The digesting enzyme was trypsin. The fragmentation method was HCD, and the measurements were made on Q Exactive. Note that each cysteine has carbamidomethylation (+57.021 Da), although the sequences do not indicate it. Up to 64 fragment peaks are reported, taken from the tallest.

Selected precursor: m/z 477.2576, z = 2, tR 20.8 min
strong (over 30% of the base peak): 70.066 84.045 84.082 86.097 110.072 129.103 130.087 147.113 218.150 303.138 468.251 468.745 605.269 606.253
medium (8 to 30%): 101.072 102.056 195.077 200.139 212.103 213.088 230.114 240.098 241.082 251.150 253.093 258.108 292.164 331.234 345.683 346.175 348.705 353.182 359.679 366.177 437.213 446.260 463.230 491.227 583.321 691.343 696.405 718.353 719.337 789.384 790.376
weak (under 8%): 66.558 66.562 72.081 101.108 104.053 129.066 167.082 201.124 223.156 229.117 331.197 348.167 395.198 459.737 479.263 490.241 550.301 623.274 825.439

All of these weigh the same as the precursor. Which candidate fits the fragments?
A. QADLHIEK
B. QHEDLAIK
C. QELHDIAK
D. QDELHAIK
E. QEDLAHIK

Chosen: C (QELHDIAK). The counts of b and y ions that match are 2 for A, 4 for B, 11 for C, 4 for D and 5 for E.

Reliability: confident, 99%
Peaks accounted for: 84.05 (Imm-E-H2O), 84.08 (Imm-K-NH3), 86.10 (Imm-L/I), 101.07 (a1), 101.11 (Imm-K), 102.06 (Imm-E), 110.07 (Imm-H), 129.10 (y1-H2O), 130.09 (y1-NH3), 147.11 (y1), 200.14 (y2-H2O), 201.12 (y2-NH3), 218.15 (y2), 223.16 (internal-LH-CO), 229.12 (internal-DI), 230.11 (a2), 240.10 (b2-H2O), 241.08 (b2-NH3), 251.15 (internal-LH), 253.09 (internal-HD), 258.11 (b2), 292.16 (y5^2), 303.14 (b5-H2O^2), 331.23 (y3), 348.71 (y6^2), 353.18 (b3-H2O), 359.68 (b6-H2O^2), 366.18 (internal-LHD), 395.20 (b7-H2O^2), 437.21 (internal-HDIA), 446.26 (y4), 468.25 (precursor-H2O^2), 468.75 (precursor-NH3^2), 479.26 (internal-LHDI), 490.24 (b4-H2O), 491.23 (b4-NH3), 583.32 (y5), 605.27 (b5-H2O), 606.25 (b5-NH3), 623.27 (b5), 696.41 (y6), 718.35 (b6-H2O), 719.34 (b6-NH3), 789.38 (b7-H2O), 790.38 (b7-NH3), 825.44 (y7)